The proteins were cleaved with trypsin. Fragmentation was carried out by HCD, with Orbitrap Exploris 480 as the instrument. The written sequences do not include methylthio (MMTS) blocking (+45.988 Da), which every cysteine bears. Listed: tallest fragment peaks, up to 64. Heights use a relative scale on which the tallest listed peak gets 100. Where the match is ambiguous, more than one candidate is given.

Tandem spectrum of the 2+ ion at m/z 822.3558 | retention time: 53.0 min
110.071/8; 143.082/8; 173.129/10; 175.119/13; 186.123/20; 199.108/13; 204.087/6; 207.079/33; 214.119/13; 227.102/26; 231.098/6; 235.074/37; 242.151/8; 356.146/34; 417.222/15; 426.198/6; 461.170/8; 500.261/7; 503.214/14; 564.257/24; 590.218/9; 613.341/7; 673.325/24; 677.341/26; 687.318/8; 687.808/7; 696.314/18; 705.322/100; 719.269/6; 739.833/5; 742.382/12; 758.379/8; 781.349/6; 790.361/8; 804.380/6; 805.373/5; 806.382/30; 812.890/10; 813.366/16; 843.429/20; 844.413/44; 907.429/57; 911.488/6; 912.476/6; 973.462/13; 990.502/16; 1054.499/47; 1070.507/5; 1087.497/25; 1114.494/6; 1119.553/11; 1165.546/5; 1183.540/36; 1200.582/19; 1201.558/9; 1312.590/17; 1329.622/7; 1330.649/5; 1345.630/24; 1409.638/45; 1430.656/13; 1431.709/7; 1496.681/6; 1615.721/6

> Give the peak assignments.
* 175.119 = y1 +R
* 417.222 = y3 +NQ
* 564.257 = y4 +M[+15.9949]
* 677.341 = y5 +I
* 806.382 = y6 +E
* 907.429 = y7 +T
* 1054.499 = y8 +F
* 1183.540 = y9 +E
* 1312.590 = y10 +E
* 1409.638 = y11 +P
* 705.322 = y11++
* 1496.681 = y12 +S
* 235.074 = b2 +M[+15.9949]S
* 461.170 = b4 +PE
* 590.218 = b5 +E
* 500.261 = y4-CH4SO
* 613.341 = y5-CH4SO
* 742.382 = y6-CH4SO
* 843.429 = y7-CH4SO
* 990.502 = y8-CH4SO
* 673.325 = y11-CH4SO++
* 696.314 = y11-H2O++
* 739.833 = y12-H2O++
* 719.269 = b6-H2O
* 207.079 = a2
* 790.361 = precursor-CH4SO++
* 199.108 = PE-CO internal
* 227.102 = PE internal
* 231.098 = TE internal
* 356.146 = PEE internal
* 503.214 = PEEF internal

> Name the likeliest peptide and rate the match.
  M[+15.9949]SPEEFTEIM[+15.9949]NQR [0.99]

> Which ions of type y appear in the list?
y1, y3, y4, y5, y6, y7, y8, y9, y10, y11 and y12.

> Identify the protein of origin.
Hydroxymethylglutaryl-CoA synthase, mitochondrial (Hmgcs2, P22791), residues 455 to 467.